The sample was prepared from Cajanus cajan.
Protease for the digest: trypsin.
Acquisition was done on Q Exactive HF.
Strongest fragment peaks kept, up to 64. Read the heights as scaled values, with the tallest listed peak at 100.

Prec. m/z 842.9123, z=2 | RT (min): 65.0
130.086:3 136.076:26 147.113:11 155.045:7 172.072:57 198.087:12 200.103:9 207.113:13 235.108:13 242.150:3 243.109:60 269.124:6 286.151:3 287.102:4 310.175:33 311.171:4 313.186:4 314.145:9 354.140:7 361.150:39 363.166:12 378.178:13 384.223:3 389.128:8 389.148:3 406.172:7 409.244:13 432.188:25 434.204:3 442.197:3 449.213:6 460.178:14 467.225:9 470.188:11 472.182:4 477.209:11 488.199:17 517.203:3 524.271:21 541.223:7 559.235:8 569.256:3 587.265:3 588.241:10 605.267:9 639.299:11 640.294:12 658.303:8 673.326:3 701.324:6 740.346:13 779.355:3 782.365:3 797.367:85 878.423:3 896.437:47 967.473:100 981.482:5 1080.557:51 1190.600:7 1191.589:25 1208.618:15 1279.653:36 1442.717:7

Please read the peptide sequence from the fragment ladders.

Precursor m/z 842.9123, charge 2+, neutral mass 1683.810 Da.

y series read C-terminus first; origin at water plus a proton (19.018):
y1 147.113: +128.095 = K
y2 310.175: +163.062 = Y
y3 409.244: +99.069 = V
y4 524.271: +115.027 = D
y5 639.299: +115.028 = D
y6 740.346: +101.047 = T
y7 797.367: +57.021 = G
y8 896.437: +99.070 = V
y9 967.473: +71.036 = A
y10 1080.557: +113.084 = L/I
y11 1208.618: +128.061 = Q
y12 1279.653: +71.035 = A
y13 1442.717: +163.064 = Y
Beyond the last y ion, up to the whole peptide (MH+): 242.10 = possibly N + Q

b series, reading in from the N-terminus, initial value a proton (1.007):
b2 172.072: +171.065 = possibly G + N
b3 243.109: +71.037 = A
b4 406.172: +163.063 = Y
b5 477.209: +71.037 = A
b6 605.267: +128.058 = Q

From these steps alone: (171.065 Da)AYAQLAVGTDDVYK. L is written for L/I.

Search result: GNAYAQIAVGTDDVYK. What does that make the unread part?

- GN: calculated 171.064, observed 171.065
Its calculated mass is 1683.810 Da, and the precursor gives 1683.810.

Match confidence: confident
Ion assignments:
* 147.11 = y1
* 310.18 = y2
* 409.24 = y3
* 524.27 = y4
* 639.30 = y5
* 740.35 = y6
* 797.37 = y7
* 896.44 = y8
* 967.47 = y9
* 1080.56 = y10
* 1208.62 = y11
* 1279.65 = y12
* 1442.72 = y13
* 172.07 = b2
* 243.11 = b3
* 406.17 = b4
* 477.21 = b5
* 605.27 = b6
* 130.09 = y1-NH3
* 779.36 = y7-H2O
* 878.42 = y8-H2O
* 1190.60 = y11-H2O
* 1191.59 = y11-NH3
* 155.05 = b2-NH3
* 389.15 = b4-NH3
* 460.18 = b5-NH3
* 588.24 = b6-NH3
* 701.32 = b7-NH3
* 378.18 = a4
* 449.21 = a5
* 200.10 = int. AQ
* 207.11 = int. AY-CO
* 235.11 = int. AY
* 242.15 = int. QI
* 313.19 = int. AQI
* 363.17 = int. YAQ
* 384.22 = int. AQIA
* 389.13 = int. GTDD
* 434.20 = int. AYAQ
* 136.08 = immonium Y